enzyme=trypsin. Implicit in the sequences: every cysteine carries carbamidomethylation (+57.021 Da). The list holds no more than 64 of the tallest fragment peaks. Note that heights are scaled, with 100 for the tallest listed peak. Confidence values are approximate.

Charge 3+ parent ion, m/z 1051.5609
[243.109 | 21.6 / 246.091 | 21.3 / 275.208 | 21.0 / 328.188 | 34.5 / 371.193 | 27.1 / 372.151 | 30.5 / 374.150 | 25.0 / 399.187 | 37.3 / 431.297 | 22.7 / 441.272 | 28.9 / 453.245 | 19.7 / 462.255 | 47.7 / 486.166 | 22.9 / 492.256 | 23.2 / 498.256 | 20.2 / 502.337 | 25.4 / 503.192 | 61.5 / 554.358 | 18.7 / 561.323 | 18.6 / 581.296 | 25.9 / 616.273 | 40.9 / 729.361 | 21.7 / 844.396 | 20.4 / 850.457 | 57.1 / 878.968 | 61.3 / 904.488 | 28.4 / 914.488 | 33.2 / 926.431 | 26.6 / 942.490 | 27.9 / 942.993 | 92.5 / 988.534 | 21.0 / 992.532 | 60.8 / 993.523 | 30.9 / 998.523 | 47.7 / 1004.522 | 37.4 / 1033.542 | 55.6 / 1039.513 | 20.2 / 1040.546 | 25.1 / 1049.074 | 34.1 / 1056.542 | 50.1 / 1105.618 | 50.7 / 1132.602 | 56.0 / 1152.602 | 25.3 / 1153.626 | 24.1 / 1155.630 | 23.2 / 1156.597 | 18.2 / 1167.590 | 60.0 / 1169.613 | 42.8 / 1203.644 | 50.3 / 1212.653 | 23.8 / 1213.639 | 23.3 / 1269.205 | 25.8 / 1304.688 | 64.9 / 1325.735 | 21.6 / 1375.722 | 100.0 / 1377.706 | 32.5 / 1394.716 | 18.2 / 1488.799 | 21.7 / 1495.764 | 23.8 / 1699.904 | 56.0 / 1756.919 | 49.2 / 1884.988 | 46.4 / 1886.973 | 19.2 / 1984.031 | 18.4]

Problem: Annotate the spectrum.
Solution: 275.208 = y2 +KK | 431.297 = y4 +GV | 502.337 = y5 +A | 904.488 = y8 +CEI | 1033.542 = y9 +E | 1132.602 = y10 +V | 1203.644 = y11 +A | 1304.688 = y12 +T | 1375.722 = y13 +A | 1488.799 = y14 +I | 1699.904 = y17 +PGG | 850.457 = y17²⁺ | 1756.919 = y18 +G | 878.968 = y18²⁺ | 914.488 = y19²⁺ +A | 1884.988 = y20 +G | 942.993 = y20²⁺ | 1984.031 = y21 +V | 992.532 = y21²⁺ | 1049.074 = y22²⁺ +I | 1105.618 = y23²⁺ +L | 1212.653 = y25²⁺ +DV | 1269.205 = y26²⁺ +L | 246.091 = b2 +MN | 374.150 = b3 +Q | 503.192 = b4 +E | 616.273 = b5 +I | 729.361 = b6 +L | 844.396 = b7 +D | 1056.542 = b9 +VL | 1169.613 = b10 +I | 1040.546 = y22-NH3²⁺ | 486.166 = b4-NH3 | 926.431 = b8-NH3 | 1039.513 = b9-NH3 | 1152.602 = b10-NH3 | 243.109 = NQ internal | 328.188 = LDV internal | 371.193 = QEI internal | 372.151 = NQE internal | 441.272 = ILDV internal

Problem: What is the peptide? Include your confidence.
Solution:
#1 MNQEILDVLIVGAGPGGIATAVECEIAGVKK (confidence 0.99)

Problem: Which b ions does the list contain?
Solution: b2, b3, b4, b5, b6, b7, b9 and b10.

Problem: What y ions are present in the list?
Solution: y2, y4, y5, y8, y9, y10, y11, y12, y13, y14, y17, y18, y19, y20, y21, y22, y23, y25 and y26.

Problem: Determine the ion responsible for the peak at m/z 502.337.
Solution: The peak at m/z 502.337 is y5: the last 5 residues (AGVKK), charge 1+.

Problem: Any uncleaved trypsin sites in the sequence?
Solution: 1, after K30.